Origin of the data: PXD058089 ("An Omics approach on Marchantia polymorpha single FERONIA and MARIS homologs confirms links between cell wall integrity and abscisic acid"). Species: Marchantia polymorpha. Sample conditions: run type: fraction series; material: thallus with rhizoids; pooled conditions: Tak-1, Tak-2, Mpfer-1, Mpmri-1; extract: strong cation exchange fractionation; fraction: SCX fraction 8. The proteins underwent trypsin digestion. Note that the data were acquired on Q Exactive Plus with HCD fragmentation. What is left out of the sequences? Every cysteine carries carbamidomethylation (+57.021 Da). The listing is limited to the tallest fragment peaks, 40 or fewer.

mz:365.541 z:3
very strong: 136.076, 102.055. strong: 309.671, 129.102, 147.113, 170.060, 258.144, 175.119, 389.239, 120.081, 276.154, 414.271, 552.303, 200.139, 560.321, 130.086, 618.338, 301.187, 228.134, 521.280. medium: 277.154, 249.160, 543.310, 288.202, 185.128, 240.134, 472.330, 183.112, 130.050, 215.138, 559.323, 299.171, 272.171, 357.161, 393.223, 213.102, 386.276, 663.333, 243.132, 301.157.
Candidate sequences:
* KATLEYLEK | 0.99
Modified residues: none
Formula: C50H83N11O16
Calculated mass: 1093.6019 Da
Share of listed intensity explained: 60%
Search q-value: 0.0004
Protein match: T-complex protein 1 subunit zeta (AXG93_777s1070, A0A176VNV5)
Residues: 195-203
Protein's organism: Marchantia polymorpha
Residues whose order the peaks leave open: K1-A2
Interpreted peaks:
136.076,Y immonium
102.055,E immonium
129.102,y1-H2O+
147.113,y1+
258.144,y2-H2O+
389.239,y3+
276.154,y2+
414.271,b4+
552.303,y4+
200.139,b2+
130.086,y1-NH3+
301.187,b3+
277.154,int(YL)
249.160,int(YL-CO)
543.310,b5+
183.112,b2-NH3+
215.138,int(TL)
386.276,a4+
663.333,y5-H2O+
243.132,int(LE)